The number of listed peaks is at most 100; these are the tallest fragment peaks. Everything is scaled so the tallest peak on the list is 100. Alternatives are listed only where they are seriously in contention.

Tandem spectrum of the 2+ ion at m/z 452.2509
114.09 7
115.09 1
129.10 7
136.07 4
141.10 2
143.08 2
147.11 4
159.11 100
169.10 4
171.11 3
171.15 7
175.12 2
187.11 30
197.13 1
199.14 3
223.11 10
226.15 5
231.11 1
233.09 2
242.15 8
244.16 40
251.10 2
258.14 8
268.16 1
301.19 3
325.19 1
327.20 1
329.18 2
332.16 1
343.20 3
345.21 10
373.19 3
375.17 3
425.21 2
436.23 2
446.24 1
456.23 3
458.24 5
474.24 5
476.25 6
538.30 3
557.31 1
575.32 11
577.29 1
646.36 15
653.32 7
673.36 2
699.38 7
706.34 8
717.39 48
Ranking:
1. SVAAVMTPK: almost certain, 99%
Modifications: none
Theoretical neutral mass: 902.4895 Da
Bond coverage: 7 of 8
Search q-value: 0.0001
Protein match: Inosine-5'-monophosphate dehydrogenase (guaB, Q9KTW3)
Position in protein: 150-158
Organism: Vibrio cholerae
Stretches of unproven order: S1-V2
Interpreted peaks: 159.11 -> a2, 717.39 -> y7, 244.16 -> y2, 187.11 -> b2, 646.36 -> y6, 575.32 -> y5, 345.21 -> y3, 258.14 -> b3, 242.15 -> int(VAA), 129.10 -> y1-H2O, 699.38 -> y7-H2O, 476.25 -> y4, 458.24 -> y4-H2O, 226.15 -> y2-H2O, 147.11 -> y1, 169.10 -> b2-H2O, 171.11 -> int(VA), 373.19 -> int(AAVM), 301.19 -> a4, 329.18 -> b4, 143.08 -> int(AA), 233.09 -> int(MT), 557.31 -> y5-H2O, 327.20 -> y3-H2O, 332.16 -> int(VMT), 115.09 -> int(AA-CO), 231.11 -> int(VM)

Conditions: Biological source: Vibrio cholerae O1 biovar El Tor str. N16961. The sample: material: cell lysate immunoprecipitate; genotype: wild type with SPA-tagged vcdP over-expression plasmid; treatment: anti-FLAG pull-down; medium: LB; time: mid-log phase. Digested with trypsin. Precursors were fragmented using HCD; instrument: Q Exactive Plus.